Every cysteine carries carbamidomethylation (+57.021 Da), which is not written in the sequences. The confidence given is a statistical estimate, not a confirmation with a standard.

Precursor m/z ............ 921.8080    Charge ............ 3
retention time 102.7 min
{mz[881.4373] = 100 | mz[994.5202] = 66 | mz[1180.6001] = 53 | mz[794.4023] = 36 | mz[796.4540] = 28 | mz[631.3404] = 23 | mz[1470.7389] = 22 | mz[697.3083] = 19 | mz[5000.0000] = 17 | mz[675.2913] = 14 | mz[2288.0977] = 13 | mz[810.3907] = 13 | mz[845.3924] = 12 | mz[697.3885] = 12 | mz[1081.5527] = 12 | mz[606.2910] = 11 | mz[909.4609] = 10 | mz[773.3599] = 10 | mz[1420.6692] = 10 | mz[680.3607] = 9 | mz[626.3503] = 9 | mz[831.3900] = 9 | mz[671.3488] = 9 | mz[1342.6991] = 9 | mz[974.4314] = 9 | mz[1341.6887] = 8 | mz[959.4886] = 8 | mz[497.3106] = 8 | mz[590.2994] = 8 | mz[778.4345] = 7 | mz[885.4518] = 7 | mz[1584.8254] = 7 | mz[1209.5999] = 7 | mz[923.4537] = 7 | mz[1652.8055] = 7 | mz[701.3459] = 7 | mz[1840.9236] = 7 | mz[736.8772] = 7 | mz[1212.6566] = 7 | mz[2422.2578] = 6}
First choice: NLVGLEAVSDTLEELWISYNQIEK
Confidence in the match: 99%
Also possible: nothing close
Molecular formula: C124H195N29O42; Error: +0.3 ppm; Share of listed intensity explained: 62%; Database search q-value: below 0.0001
Fragment annotation:
b_5	497.31
b_6	626.35
y_5	631.34
b_7-NH3	680.36
b_7	697.39
y_6	794.40
b_8	796.45
y_7	881.44
y_8	994.52
b_11-H2O	1081.55
y_9	1180.60
b_12	1212.66
b_13	1341.69
b_13 iso1	1342.70
b_14	1470.74
Probably co-isolated: LDTLCDLYETLTITQAVIFCNTR [z=3] - y_5 697.31, y_6 810.39, b_7 831.39, y_7 909.46, y_10 1209.60, b_14 1652.81

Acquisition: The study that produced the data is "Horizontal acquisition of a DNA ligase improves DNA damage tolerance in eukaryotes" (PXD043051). Organism: Adineta vaga. Conditions of this sample: material: whole animal soluble protein extract. Digestion: trypsin. The mass spectrometer was timsTOF Pro.